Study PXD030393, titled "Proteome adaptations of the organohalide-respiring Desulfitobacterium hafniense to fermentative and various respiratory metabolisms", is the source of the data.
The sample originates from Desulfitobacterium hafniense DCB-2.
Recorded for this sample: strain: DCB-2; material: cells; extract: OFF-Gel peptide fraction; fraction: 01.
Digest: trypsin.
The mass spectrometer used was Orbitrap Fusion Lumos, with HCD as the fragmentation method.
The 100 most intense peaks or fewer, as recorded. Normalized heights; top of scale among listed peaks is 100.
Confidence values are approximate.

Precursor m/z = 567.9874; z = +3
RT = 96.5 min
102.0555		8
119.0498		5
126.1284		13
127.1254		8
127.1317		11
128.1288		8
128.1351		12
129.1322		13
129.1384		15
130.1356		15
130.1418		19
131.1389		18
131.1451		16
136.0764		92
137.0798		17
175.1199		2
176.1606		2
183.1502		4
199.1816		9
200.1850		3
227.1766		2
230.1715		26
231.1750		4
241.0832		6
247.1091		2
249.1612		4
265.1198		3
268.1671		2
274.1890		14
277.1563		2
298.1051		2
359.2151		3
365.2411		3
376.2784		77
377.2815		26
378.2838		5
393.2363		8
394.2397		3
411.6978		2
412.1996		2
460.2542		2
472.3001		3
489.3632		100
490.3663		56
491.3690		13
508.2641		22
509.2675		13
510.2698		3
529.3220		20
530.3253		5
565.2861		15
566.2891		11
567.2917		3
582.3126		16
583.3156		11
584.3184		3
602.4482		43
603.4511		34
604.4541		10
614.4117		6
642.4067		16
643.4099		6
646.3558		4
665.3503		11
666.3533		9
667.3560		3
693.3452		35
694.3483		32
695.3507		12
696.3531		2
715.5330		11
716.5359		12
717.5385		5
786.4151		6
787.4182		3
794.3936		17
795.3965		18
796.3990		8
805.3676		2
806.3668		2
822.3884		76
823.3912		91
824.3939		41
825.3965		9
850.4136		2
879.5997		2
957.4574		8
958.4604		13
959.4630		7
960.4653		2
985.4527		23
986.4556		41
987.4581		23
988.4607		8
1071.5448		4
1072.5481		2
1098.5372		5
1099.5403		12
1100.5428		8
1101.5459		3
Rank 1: (tmt)-ELGIPLGM(ox)SVADVR
Assignment confidence: 0.90
Mods: a TMT 6/10/11-plex tag on the N-terminus and oxidation on M8
Elemental formula: C71[13C]4H129N18[15N]O23S
Theoretical neutral mass: 1700.9334 Da
Backbone bonds with an ion: 9 of 13
Protein: Orn/Lys/Arg decarboxylase major region (Dhaf_0181, B8FZG6)
Position in protein: 141-154
Protein's organism: Desulfitobacterium hafniense
Neutral mass: 1700.940 Da
Order taken from the database: P5-L6, G7-M8, S9-V10, A11-D12
Fragment ions: 102.0555 -> imm. E; 126.1284 -> tag reporter; 127.1254 -> tag reporter; 127.1317 -> tag reporter; 128.1288 -> tag reporter; 128.1351 -> tag reporter; 129.1322 -> tag reporter; 129.1384 -> tag reporter; 130.1356 -> tag reporter; 130.1418 -> tag reporter; 131.1389 -> tag reporter; 131.1451 -> tag reporter; 175.1199 -> y1; 230.1715 -> whole tag; 231.1750 -> whole tag isotope; 274.1890 -> y2; 359.2151 -> b1; 460.2542 -> y4; 472.3001 -> b2; 529.3220 -> b3; 530.3253 -> b3 isotope; 614.4117 -> a4; 642.4067 -> b4; 643.4099 -> b4 isotope; 646.3558 -> y6; 786.4151 -> y8-CH4SO; 787.4182 -> y8-CH4SO isotope; 850.4136 -> y8
Apparently also in the isolation window: (tmt)-YDGQEYLILK(tmt) (3+, m/z 567.33): 376.2784 -> y1; 489.3632 -> y2; 508.2641 -> b2; 565.2861 -> b3; 602.4482 -> y3; 693.3452 -> b4; 715.5330 -> y4; 822.3884 -> b5; 985.4527 -> b6; 1098.5372 -> b7